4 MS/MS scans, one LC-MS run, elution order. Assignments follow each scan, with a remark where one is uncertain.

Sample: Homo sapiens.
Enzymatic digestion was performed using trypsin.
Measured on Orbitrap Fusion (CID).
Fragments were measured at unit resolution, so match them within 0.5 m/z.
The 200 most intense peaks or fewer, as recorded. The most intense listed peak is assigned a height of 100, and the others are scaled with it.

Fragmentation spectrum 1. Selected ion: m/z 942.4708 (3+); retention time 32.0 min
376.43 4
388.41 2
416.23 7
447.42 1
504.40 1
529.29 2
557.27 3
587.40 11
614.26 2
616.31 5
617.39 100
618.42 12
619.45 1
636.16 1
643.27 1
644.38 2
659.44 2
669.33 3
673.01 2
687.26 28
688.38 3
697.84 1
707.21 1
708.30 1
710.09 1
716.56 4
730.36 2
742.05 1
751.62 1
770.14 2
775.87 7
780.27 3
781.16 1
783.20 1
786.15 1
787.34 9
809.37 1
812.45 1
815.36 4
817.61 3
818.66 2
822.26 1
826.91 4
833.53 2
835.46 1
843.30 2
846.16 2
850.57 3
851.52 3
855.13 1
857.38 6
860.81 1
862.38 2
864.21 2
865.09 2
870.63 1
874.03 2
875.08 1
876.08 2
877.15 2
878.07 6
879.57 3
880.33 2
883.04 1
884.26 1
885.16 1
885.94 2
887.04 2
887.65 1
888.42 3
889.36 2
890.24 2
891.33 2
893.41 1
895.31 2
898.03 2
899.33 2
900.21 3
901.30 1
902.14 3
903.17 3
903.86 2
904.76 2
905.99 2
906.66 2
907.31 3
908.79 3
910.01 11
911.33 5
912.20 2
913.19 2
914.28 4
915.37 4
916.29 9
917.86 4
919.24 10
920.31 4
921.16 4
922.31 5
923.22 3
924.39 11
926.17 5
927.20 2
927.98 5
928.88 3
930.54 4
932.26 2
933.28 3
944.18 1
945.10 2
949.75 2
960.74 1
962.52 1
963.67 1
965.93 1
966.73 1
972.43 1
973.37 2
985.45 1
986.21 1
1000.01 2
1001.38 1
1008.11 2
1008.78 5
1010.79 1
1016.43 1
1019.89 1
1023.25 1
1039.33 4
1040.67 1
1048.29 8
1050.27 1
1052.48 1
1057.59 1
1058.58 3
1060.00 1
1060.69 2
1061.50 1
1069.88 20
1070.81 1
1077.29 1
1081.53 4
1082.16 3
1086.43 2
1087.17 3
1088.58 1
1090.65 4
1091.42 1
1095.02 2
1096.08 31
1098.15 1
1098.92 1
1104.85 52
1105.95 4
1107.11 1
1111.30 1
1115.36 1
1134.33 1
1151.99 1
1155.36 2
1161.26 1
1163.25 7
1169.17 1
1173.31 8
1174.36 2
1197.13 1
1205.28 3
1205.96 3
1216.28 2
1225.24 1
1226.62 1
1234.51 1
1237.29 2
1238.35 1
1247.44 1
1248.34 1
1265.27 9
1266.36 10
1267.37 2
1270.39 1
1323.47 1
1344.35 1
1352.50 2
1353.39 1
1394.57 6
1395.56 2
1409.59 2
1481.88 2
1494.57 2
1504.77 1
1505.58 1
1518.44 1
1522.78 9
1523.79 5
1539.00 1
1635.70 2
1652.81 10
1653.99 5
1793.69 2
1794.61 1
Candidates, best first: {"(tmt)-GEP(ox)GTP(ox)GSPGPAGASGNP(ox)GTDGIP(ox)GAK(tmt)": 0.40, "(tmt)-GEP(ox)GTPGSP(ox)GPAGASGNP(ox)GTDGIP(ox)GAK(tmt)": 0.35}
Too few site-determining ions to place the modification firmly.
Annotated peaks (top candidate):
- 416.23: b2
- 587.40: y10++
- 617.39: y4
- 618.42: y4 isotope
- 669.33: b5-H2O
- 687.26: b5
- 688.38: b5 isotope
- 780.27: y15++
- 787.34: y6
- 826.91: b17++
- 857.38: b7
- 916.29: a8
- 1048.29: b22++
- 1069.88: y22++
- 1096.08: b23-H2O++
- 1104.85: b23++
- 1173.31: y10
- 1174.36: y10 isotope
- 1266.36: b12
- 1267.37: b12 isotope
- 1394.57: b14
- 1395.56: b14 isotope
- 1652.81: b17
- 1653.99: b17 isotope

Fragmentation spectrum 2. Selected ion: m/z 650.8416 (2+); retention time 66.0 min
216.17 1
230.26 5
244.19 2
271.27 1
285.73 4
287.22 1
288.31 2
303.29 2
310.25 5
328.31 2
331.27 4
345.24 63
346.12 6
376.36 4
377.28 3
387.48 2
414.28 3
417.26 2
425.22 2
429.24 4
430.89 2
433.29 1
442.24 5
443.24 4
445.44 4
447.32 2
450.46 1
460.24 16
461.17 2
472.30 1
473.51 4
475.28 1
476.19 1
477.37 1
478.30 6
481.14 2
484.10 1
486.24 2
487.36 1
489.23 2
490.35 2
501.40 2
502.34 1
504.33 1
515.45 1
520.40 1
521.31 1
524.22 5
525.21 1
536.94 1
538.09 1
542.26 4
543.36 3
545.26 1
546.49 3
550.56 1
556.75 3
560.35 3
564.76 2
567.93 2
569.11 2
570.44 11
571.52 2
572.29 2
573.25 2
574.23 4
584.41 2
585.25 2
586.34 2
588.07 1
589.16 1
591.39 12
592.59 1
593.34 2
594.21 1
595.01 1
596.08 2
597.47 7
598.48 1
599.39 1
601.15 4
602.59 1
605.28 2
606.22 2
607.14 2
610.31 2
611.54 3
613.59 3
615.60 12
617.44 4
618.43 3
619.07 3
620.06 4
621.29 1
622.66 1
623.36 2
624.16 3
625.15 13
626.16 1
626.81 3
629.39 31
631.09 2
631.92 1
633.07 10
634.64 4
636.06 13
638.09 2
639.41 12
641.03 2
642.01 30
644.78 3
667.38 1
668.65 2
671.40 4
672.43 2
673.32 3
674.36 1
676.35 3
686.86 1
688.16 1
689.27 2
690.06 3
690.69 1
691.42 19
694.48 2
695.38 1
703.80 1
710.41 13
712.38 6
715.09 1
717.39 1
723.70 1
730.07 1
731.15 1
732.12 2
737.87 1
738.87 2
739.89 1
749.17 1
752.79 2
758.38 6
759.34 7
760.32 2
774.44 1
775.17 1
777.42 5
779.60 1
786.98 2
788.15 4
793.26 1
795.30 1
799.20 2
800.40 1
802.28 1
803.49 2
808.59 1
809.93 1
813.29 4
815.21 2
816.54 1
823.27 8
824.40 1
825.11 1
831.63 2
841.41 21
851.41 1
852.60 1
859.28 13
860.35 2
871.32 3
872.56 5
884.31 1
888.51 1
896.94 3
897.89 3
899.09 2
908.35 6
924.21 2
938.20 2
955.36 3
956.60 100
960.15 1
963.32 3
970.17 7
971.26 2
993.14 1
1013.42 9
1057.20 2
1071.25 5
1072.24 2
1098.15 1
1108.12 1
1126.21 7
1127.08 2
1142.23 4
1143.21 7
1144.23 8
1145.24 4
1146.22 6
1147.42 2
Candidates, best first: {"(tmt)-TFFSEN(deam)GLR": 0.99}
Annotated peaks:
- 331.27: b1
- 345.24: y3
- 460.24: y4 or b2-H2O
- 478.30: b2
- 625.15: b3
- 626.16: b3 isotope
- 642.01: precursor-H2O++
- 676.35: y6
- 712.38: b4
- 841.41: b5
- 956.60: b6
- 1013.42: b7

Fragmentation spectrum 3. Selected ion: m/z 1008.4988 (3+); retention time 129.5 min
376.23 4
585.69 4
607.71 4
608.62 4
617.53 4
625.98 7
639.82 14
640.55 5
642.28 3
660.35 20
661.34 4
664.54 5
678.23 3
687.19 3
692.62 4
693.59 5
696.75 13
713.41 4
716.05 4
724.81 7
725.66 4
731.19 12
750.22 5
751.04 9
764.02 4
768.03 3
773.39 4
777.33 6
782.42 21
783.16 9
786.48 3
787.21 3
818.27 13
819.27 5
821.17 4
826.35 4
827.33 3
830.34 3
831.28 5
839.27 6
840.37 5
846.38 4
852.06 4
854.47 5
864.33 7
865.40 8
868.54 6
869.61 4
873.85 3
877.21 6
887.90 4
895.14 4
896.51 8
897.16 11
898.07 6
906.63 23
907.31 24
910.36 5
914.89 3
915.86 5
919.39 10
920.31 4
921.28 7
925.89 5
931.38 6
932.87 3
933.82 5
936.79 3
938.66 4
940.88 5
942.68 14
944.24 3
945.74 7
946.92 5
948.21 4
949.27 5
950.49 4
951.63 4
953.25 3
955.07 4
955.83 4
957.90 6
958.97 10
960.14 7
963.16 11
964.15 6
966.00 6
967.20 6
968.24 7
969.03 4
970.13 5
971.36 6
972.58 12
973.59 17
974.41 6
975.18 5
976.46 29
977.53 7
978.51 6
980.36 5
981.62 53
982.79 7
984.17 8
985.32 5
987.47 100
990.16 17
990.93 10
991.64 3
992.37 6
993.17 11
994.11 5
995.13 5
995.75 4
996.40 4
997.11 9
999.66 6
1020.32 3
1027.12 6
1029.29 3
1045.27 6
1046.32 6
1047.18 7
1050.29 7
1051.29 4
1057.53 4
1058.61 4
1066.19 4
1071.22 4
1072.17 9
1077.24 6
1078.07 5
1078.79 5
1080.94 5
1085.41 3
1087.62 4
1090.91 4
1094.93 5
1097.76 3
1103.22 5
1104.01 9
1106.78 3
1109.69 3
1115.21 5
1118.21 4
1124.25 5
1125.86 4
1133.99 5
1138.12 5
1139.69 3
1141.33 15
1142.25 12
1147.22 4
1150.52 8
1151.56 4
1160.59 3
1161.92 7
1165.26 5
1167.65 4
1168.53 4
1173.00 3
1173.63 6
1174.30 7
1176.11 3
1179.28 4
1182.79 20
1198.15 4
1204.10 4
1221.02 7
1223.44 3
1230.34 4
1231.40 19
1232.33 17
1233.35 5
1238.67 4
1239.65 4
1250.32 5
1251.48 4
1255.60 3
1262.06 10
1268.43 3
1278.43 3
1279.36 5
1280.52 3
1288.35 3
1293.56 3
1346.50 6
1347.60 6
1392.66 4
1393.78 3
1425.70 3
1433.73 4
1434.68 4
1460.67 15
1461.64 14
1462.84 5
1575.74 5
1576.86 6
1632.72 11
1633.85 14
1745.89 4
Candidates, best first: {"(tmt)-TM(ox)SIVSYNHLGN(deam)NDGENLSAPLQFR": 0.90, "(tmt)-TM(ox)SIVSYNHLGNN(deam)DGENLSAPLQFR": 0.05}
Too few site-determining ions to place the modification firmly.
Annotated peaks (top candidate):
- 639.82: b9++
- 660.35: y5
- 661.34: y5 isotope
- 678.23: b4
- 731.19: y6
- 777.33: b5
- 782.42: b12++
- 818.27: y7
- 819.27: y7 isotope
- 897.16: b14++
- 931.38: y8
- 981.62: b16-NH3++
- 1104.01: b18++
- 1141.33: b8
- 1142.25: b8 isotope
- 1182.79: b20++
- 1231.40: y11
- 1232.33: y11 isotope
- 1346.50: y12
- 1347.60: y12 isotope
- 1460.67: y13
- 1461.64: y13 isotope
- 1632.72: y15

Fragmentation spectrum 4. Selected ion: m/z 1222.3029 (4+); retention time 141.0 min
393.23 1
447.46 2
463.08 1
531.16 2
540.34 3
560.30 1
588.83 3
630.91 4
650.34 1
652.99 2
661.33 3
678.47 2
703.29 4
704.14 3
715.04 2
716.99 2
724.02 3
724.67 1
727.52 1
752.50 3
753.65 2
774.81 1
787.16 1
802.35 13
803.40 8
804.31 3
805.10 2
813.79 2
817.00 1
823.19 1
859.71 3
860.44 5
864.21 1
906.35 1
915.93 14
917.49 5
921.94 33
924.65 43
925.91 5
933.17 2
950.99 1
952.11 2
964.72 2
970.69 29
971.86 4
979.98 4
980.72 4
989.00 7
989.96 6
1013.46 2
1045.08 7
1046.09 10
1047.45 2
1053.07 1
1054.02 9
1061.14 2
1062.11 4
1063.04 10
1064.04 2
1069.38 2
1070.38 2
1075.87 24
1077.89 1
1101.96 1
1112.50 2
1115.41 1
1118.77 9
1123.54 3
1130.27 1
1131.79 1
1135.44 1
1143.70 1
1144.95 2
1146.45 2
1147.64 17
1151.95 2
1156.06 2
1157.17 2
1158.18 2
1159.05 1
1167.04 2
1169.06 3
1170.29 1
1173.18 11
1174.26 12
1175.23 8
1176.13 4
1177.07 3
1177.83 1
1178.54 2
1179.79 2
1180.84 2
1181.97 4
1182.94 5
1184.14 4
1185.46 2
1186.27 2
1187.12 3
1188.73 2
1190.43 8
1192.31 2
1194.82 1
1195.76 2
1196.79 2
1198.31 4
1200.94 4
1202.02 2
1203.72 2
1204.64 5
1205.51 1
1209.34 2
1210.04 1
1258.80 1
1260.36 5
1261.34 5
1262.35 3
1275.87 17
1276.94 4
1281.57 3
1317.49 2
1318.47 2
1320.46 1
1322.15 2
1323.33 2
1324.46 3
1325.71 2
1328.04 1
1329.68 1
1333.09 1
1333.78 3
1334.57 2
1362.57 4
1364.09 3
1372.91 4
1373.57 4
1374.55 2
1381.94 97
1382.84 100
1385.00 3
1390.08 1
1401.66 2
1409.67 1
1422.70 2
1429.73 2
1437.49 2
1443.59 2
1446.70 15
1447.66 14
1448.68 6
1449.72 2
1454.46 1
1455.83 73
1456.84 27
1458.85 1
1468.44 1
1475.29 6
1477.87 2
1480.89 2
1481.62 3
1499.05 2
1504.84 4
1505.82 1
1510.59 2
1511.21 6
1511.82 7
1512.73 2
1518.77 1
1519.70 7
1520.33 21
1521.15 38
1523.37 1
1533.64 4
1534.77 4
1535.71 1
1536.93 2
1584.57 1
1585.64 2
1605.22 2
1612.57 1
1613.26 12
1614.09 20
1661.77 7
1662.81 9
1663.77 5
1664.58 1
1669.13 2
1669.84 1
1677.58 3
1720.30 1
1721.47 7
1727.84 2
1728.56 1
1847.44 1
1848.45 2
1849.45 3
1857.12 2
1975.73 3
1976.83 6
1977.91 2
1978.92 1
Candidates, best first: {"(tmt)-YFYVNEQSGESQWEFPDGEEEEEESQAQEN(deam)RDETLAK(tmt)": 0.80, "(tmt)-YFYVNEQSGESQWEFPDGEEEEEESQAQ(deam)ENRDETLAK(tmt)": 0.05, "(tmt)-YFYVNEQSGESQWEFPDGEEEEEESQ(deam)AQENRDETLAK(tmt)": 0.05}
Too few site-determining ions to place the modification firmly.
Annotated peaks (top candidate):
- 540.34: b2
- 661.33: y4
- 703.29: b3
- 802.35: b4
- 803.40: b4 isotope
- 921.94: y22+++
- 924.65: b13++ or y14++
- 1054.02: y16++
- 1075.87: y25+++
- 1118.77: y26+++ or y17++
- 1147.64: y27+++
- 1174.26: y18-H2O++
- 1182.94: y18++
- 1275.87: y20++
- 1381.94: y22++
- 1455.83: y23++
- 1504.84: y11
- 1505.82: y11 isotope
- 1520.33: y24++
- 1533.64: b11
- 1534.77: b11 isotope
- 1613.26: y25++
- 1661.77: b12
- 1662.81: b12 isotope
- 1976.83: b14